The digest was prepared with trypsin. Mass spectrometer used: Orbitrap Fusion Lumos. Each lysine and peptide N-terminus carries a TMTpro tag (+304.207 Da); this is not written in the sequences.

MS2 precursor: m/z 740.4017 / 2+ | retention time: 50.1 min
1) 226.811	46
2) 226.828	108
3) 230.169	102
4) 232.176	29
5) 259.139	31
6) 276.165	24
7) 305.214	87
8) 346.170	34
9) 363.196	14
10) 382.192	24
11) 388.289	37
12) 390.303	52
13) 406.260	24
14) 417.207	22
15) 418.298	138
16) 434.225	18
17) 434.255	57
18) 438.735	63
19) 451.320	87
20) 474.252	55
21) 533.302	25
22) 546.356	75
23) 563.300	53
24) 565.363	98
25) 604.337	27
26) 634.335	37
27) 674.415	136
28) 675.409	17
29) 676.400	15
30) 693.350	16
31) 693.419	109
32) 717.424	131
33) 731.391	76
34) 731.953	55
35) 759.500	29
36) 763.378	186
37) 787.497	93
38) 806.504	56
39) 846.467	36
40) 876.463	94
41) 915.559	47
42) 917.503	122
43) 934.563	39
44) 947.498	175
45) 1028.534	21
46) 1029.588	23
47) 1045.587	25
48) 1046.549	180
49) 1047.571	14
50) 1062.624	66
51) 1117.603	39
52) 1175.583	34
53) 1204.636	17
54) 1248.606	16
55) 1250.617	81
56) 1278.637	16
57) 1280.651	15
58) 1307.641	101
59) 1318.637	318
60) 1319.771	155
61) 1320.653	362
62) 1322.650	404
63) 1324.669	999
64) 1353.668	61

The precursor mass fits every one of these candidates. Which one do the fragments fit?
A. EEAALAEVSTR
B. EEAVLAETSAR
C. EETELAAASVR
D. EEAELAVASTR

Option D: EEAELAVASTR. Matches (b and y ions) = 10 for A, 6 for B, 4 for C and 15 for D.

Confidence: secure, 99%
Fragment ions: {"259.14": "y2-NH3", "276.17": "y2", "305.21": "intact tag", "346.17": "y3-NH3", "363.20": "y3", "406.26": "a1", "417.21": "y4-NH3", "434.26": "b1", "533.30": "y5", "563.30": "b2", "604.34": "y6", "634.34": "b3", "717.42": "y7", "731.39": "parent-H2O²⁺", "763.38": "b4", "846.47": "y8", "876.46": "b5", "917.50": "y9", "947.50": "b6", "1028.53": "y10-H2O", "1117.60": "b8", "1204.64": "b9"}
Likely also present: IQQIQNK/2 at m/z 740.46, with y1 451.32, b2 546.36, y2 565.36, b3 674.42, y3 693.42, b4 787.50, y4 806.50, b5 915.56, y5 934.56, y6 1062.62